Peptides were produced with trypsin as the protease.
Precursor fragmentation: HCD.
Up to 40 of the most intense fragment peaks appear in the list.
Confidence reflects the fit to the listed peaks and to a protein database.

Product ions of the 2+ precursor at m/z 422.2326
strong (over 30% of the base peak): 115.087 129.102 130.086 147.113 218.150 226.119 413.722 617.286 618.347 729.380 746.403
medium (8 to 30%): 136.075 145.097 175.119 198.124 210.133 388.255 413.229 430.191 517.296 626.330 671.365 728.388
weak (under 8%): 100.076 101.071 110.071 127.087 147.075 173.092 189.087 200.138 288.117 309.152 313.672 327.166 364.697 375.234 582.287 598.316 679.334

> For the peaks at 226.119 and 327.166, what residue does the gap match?
Measured gap 101.047 versus residue mass 101.048: a match to threonine (T).

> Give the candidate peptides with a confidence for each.
PQTQ(+0.98)GLAK
Posterior probability: 99%

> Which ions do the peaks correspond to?
147.113  y1 +K
218.150  y2 +A
388.255  y4 +GL
517.296  y5 +Q(+0.98)
618.347  y6 +T
746.403  y7 +Q
226.119  b2 +PQ
327.166  b3 +T
129.102  y1-H2O
130.086  y1-NH3
200.138  y2-H2O
728.388  y7-H2O
729.380  y7-NH3
364.697  y7-H2O^2
309.152  b3-H2O
679.334  b7-H2O
198.124  a2
413.229  p-H2O^2
413.722  p-NH3^2
288.117  int(TQ(+0.98)G)
101.071  Imm-Q

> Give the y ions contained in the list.
y1, y2, y4, y5, y6 and y7.

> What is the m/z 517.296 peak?
At m/z 517.296: y5, corresponding to the last 5 residues (QGLAK), charge 1+.